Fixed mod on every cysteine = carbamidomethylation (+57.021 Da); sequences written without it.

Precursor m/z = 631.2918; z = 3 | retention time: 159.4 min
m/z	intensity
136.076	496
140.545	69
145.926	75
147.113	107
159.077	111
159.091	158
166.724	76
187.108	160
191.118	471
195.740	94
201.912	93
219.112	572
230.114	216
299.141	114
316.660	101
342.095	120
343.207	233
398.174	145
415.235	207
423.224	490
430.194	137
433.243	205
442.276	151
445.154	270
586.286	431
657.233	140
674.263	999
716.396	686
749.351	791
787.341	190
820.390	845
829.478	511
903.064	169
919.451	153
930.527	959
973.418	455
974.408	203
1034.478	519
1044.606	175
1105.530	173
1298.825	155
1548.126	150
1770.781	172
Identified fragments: 136.076: Y immonium | 147.113: y(1)+ | 230.114: b(2)+ | 398.174: AYY internal | 423.224: y(3)+ | 445.154: N[+0.9840]DVD internal | 586.286: y(4)+ | 657.233: b(6)-NH3+ | 674.263: b(6)+ | 749.351: y(5)+ | 787.341: b(7)+ | 820.390: y(6)+ | 919.451: y(7)+ | 973.418: b(9)+ | 1034.478: y(8)+ | 1105.530: y(9)+
Top candidate: TQN[+0.9840]DVDIADVAYYFEK [98%]
Chemical formula: C85H122N18O31
Calculated mass: 1890.8523 Da
Mass error: +0.6 ppm
Intensity explained: 50%
Protein match: Epithelial cell adhesion molecule (EPCAM, P16422)
Species: Homo sapiens
Order taken from the database: T1-Q2, N3-D6, F14-E15

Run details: Sampled organism(s): Homo sapiens. Sample details: strain: OVCAR3; material: exosomes from cell culture; health: epithelial ovarian cancer; method: Q Exactive LC-MS/MS. Enzyme: trypsin. Frag. method: HCD.